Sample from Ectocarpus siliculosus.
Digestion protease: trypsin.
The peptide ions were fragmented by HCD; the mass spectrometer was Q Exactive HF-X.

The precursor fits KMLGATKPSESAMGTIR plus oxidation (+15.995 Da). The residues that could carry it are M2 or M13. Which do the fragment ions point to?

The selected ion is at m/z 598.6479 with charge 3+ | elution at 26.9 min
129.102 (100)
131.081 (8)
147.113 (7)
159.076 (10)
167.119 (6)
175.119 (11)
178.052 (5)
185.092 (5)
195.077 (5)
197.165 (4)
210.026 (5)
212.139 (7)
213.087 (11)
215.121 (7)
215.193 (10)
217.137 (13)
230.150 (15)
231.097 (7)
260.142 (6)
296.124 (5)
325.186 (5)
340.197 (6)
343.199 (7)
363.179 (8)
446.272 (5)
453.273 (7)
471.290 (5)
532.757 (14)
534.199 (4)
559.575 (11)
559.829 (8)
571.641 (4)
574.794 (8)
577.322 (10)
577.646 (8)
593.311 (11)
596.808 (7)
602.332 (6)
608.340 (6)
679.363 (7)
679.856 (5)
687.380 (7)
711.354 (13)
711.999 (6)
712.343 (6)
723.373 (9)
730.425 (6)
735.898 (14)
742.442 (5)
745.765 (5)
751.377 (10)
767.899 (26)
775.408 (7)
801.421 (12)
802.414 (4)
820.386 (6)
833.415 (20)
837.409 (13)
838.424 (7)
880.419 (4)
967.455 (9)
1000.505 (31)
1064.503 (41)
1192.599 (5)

The site turns out to be M13: KMLGATKPSESAM(+15.99)GTIR. The ion evidence from y_10++ at 532.757, y_15++ at 767.899 and y_10 at 1064.503 matches a modified M13 and not a modification on M2.

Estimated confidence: 99%
Matched peaks: 1064.50 y_10; 1000.51 y_10-CH4SO; 767.90 y_15++; 833.42 y_16++; 735.90 y_15-CH4SO++; 532.76 y_10++; 711.35 y_14++; 801.42 y_16-CH4SO++; 175.12 y_1; 593.31 y_5; 751.38 y_7; 967.46 y_9; 687.38 y_7-CH4SO; 596.81 y_11++; 343.20 internal LGAT; 602.33 b_6; 260.14 b_2; 730.43 b_7; 446.27 y_4; 1192.60 y_11; 880.42 y_8